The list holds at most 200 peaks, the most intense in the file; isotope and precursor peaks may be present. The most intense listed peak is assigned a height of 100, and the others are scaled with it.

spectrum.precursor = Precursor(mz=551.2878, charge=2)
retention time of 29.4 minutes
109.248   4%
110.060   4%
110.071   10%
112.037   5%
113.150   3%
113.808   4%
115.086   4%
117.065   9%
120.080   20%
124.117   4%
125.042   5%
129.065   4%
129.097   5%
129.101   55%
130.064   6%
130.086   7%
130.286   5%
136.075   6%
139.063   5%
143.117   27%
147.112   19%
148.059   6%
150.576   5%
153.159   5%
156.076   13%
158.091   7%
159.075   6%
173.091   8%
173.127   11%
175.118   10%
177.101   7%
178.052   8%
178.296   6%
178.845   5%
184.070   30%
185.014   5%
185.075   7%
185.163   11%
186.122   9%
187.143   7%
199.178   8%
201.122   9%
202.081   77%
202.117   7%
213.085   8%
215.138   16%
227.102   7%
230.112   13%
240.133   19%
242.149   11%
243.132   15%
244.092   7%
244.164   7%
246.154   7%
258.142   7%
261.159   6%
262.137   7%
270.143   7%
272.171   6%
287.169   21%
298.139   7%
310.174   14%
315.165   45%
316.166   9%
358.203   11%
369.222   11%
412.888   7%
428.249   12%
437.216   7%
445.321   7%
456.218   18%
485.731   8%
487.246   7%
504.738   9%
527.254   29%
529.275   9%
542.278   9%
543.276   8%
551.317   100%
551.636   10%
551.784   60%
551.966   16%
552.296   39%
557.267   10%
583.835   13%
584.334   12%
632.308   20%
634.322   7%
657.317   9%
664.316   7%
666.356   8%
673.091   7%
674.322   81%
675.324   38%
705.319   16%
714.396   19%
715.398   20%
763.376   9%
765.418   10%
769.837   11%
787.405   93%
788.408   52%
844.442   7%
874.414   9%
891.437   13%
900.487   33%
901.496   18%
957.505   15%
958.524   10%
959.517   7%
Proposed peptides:
1. [Carbamidomethyl]-SGIIFAGHDK - 0.90
Formula: C49H76N14O15; Calculated mass: 1100.5615 Da; Precursor error: -0.4 ppm; Cleavages seen: 8 of 9; Protein match: Limbic system-associated membrane protein (LSAMP, Q13449); Taxon: Homo sapiens
Assignments: Imm-H = 110.07, a1 = 117.07, Imm-F = 120.08, int(AG) = 129.07, y1-H2O = 129.10, y1-NH3 = 130.09, y1 = 147.11, b2-H2O = 184.07, b2-H2O M+1 = 185.08, b2 = 202.08, int(IF) = 261.16, y2 = 262.14, a3 = 287.17, b3 = 315.17, b3 M+1 = 316.17, b4 = 428.25, y4 = 456.22, y5 = 527.25, parent-H2O²⁺ = 542.28, y6 = 674.32, y6 M+1 = 675.32, y7 = 787.41, y7 M+1 = 788.41, y8 = 900.49, y8 M+1 = 901.50, y9 = 957.51

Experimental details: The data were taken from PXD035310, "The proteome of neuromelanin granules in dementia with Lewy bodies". This sample is of Homo sapiens origin. enzyme=trypsin. Which instrument and fragmentation? Orbitrap Fusion Lumos and HCD.